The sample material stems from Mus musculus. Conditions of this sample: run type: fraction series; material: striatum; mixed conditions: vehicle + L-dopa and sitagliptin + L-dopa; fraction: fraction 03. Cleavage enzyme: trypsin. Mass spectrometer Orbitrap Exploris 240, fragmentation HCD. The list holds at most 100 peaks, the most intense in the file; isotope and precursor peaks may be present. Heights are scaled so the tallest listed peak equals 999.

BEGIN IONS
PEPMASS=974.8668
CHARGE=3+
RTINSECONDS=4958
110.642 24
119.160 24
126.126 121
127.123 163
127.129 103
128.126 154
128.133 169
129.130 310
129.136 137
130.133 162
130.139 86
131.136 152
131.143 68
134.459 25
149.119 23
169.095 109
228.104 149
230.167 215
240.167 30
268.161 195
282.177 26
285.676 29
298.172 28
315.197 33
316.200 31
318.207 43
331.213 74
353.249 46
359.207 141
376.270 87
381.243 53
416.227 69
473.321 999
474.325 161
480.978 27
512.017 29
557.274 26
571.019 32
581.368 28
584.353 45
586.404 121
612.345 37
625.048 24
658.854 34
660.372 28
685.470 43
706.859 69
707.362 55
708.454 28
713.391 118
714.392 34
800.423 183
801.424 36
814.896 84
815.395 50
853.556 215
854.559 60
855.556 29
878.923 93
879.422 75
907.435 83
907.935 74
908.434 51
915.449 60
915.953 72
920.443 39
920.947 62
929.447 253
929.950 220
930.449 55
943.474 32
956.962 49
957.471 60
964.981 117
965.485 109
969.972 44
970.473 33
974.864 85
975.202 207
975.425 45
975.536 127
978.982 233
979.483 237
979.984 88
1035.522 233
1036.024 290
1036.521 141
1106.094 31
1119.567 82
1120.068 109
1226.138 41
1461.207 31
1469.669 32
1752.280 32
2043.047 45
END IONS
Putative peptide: (tmt)-EGPVTSPPFRDSEQTVIPAVIPK(tmt)
Certainty: 0.99
PTMs: a TMT 6/10/11-plex tag on the N-terminus and a TMT 6/10/11-plex tag on K23
Calculated mass: 2921.6268 Da
Error: -16.5 ppm
Intensity explained: 82%
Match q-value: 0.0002
Organism: Mus musculus
Measured neutral mass: 2921.579 Da
Peak labels:
- y1 +K(tmt), 376.270
- y2 +P, 473.321
- y3 +I, 586.404
- y4 +V, 685.470
- y6 +PA, 853.556
- b1 +(tmt)-E, 359.207
- b2 +G, 416.227
- b4 +PV, 612.345
- b5 +T, 713.391
- b6 +S, 800.423
- b11++, 706.859
- b13++ +SE, 814.896
- b14++ +Q, 878.923
- b15++ +T, 929.447
- b16++ +V, 978.982
- b17++ +I, 1035.522
- b19++ +PA, 1119.567
- b15-H2O++, 920.443
- b16-H2O++, 969.972
- a1, 331.213
- a4, 584.353
- precursor+++, 974.864
- internal PA, 169.095
- internal PAV, 268.161
- internal IPA, 282.177
- internal PVT, 298.172
- internal VIPA, 381.243
- intact tag, 230.167
- tag reporter, 126.126
- tag reporter, 127.123
- tag reporter, 127.129
- tag reporter, 128.126
- tag reporter, 128.133
- tag reporter, 129.130
- tag reporter, 129.136
- tag reporter, 130.133
- tag reporter, 130.139
- tag reporter, 131.136
- tag reporter, 131.143
- y2 13C, 474.325
- b11++ 13C, 707.362
- b5 13C, 714.392
- b6 13C, 801.424
- b13++ 13C, 815.395
- y6 13C, 854.559
- y6 13C2, 855.556
- b14++ 13C, 879.422
- b15-H2O++ 13C, 920.947
- b15++ 13C, 929.950
- b15++ 13C2, 930.449
- b16-H2O++ 13C, 970.473
- precursor+++ 13C, 975.202
- precursor+++ 13C2, 975.536
- b16++ 13C, 979.483
- b16++ 13C2, 979.984
- b17++ 13C, 1036.024
- b17++ 13C2, 1036.521
- b19++ 13C, 1120.068